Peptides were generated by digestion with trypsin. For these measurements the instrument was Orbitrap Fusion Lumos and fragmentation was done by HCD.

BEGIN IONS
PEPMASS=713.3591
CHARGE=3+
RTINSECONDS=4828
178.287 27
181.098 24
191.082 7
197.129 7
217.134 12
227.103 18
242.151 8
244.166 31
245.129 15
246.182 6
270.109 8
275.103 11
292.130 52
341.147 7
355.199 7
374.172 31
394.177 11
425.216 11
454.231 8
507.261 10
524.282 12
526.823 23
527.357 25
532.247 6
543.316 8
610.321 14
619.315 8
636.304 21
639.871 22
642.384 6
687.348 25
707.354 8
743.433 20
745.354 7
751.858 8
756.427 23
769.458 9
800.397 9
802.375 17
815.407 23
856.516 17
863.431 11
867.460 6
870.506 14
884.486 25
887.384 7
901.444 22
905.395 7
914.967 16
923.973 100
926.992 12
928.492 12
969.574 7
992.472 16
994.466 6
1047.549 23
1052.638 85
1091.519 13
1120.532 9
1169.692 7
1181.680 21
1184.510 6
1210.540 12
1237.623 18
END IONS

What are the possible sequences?
- YQPGDALGVW(+3.99)YQNDPALVK (fairly high)

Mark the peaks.
242.151: int(ALG), 246.182: y_2, 270.109: int(PGD), 275.103: b_2-NH3, 292.130: b_2, 341.147: int(PGDA), 454.231: int(PGDAL), 524.282: y_9++, 527.357: y_5, 619.315: y_10++, 642.384: y_6, 707.354: parent-H2O+++, 745.354: b_7, 756.427: y_7, 802.375: b_8, 867.460: y_8-NH3, 884.486: y_8, 901.444: b_9, 914.967: y_17-H2O++, 923.973: y_17++, 1047.549: y_9, 1091.519: b_10, 1237.623: y_10

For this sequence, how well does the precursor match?
Taking 713.3566 as the calculated m/z, the error equals +3.5 ppm.